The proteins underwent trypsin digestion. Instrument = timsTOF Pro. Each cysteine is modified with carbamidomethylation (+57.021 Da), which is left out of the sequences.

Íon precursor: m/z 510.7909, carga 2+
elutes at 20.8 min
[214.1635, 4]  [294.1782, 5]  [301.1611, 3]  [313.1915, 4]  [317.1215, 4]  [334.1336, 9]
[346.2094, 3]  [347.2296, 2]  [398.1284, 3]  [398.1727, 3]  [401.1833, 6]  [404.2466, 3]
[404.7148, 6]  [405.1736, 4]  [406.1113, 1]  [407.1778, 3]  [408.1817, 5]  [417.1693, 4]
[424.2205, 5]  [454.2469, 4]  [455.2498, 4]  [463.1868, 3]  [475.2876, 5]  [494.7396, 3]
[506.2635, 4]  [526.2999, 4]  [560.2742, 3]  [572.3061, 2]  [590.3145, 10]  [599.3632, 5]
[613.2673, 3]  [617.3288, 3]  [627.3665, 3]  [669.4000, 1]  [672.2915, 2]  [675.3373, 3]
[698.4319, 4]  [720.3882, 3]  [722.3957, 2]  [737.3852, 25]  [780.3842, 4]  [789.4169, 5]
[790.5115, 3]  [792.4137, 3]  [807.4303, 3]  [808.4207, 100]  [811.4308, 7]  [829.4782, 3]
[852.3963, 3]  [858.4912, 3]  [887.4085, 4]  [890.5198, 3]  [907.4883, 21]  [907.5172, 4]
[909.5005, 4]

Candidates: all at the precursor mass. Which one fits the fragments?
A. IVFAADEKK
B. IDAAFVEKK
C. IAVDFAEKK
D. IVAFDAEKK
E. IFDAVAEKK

D - IVAFDAEKK.

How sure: high
Peak annotations: [(808.42, "y7"), (737.39, "y6"), (907.49, "y8"), (590.31, "y5"), (404.71, "y7++"), (475.29, "y4"), (405.17, "int(AFDA)"), (454.25, "y8++"), (617.33, "b6"), (404.25, "y3"), (572.31, "y5-H2O")]